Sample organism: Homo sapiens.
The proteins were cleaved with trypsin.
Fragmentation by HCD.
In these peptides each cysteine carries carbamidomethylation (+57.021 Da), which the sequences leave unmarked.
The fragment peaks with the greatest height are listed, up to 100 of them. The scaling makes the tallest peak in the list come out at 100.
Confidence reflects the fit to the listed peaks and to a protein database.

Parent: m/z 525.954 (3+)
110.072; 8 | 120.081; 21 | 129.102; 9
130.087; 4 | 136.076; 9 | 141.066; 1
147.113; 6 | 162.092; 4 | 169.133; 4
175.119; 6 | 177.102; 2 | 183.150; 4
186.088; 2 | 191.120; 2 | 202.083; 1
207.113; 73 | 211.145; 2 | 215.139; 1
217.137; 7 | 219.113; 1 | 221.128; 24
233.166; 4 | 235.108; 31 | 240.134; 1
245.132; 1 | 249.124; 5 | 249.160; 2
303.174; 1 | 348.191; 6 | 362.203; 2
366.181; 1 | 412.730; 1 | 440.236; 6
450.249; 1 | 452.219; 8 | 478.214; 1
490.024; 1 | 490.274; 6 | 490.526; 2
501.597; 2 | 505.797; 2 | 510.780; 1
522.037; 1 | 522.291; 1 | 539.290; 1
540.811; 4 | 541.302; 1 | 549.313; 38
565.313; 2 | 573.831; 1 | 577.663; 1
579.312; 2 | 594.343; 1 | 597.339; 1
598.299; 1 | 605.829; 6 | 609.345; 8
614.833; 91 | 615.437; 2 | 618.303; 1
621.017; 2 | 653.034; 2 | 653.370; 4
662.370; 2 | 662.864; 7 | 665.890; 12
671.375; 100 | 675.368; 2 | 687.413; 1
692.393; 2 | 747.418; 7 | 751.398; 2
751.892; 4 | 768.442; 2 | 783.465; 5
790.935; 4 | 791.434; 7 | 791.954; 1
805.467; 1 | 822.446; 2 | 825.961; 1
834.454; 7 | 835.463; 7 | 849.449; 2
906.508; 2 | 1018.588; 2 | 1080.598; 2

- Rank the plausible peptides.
  * SFIMSSTLIRHQR - 99%

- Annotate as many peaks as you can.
  immonium H: 110.072
immonium F: 120.081
y1: 175.119
a2: 207.113
int(TL): 215.139
int(IM-CO): 217.137
b2: 235.108
int(IM): 245.132
y2: 303.174
b3: 348.191
y3: 440.236
y8^2+: 505.797
y9^2+: 549.313
y4-NH3: 579.312
y10-H2O^2+: 605.829
y10^2+: 614.833
y11-H2O^2+: 662.370
y11-NH3^2+: 662.864
y11^2+: 671.375
y5-NH3: 692.393
y9-NH3: 1080.598

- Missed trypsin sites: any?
  1 altogether: after R10.